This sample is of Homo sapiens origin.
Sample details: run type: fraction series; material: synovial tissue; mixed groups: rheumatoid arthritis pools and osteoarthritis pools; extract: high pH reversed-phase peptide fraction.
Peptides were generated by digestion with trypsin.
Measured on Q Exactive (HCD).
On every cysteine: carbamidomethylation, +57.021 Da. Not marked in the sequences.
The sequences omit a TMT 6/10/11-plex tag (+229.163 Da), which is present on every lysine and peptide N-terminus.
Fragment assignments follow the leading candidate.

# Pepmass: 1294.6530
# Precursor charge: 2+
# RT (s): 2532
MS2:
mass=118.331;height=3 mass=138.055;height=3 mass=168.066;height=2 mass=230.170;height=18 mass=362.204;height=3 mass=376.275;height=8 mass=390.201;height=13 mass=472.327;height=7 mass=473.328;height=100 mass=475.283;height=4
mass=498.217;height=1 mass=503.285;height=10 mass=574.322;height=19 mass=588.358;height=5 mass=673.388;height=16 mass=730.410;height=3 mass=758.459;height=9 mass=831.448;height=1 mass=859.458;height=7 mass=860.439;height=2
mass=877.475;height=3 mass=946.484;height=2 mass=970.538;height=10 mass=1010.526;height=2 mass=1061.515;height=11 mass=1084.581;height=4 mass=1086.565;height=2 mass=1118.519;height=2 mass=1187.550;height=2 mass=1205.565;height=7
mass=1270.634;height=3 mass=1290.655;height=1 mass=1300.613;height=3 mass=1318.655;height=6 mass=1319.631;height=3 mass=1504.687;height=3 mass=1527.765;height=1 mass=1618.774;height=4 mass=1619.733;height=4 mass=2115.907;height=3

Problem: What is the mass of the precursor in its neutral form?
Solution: 2587.291 Da, the result of (m/z minus 1.00728) times 2.

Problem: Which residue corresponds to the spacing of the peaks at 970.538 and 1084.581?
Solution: It works out to 114.043, which fits asparagine (N) (residue mass 114.043).

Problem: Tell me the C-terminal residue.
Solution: K, lysine.

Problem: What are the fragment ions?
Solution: 230.170 is whole tag, 362.204 is a1, 376.275 is y1, 390.201 is b1, 473.328 is y2, 475.283 is a2, 498.217 is int(PDGID), 503.285 is b2, 574.322 is b3, 588.358 is y3, 673.388 is b4, 730.410 is b5, 758.459 is y5, 859.458 is b6, 946.484 is b7, 970.538 is y7, 1061.515 is b8, 1084.581 is y8, 1187.550 is b10-H2O, 1205.565 is b10, 1290.655 is a11, 1318.655 is b11, 1618.774 is b13

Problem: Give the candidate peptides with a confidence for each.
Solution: CIAVGESDGSIWNPDGIDPK
Confidence: 99%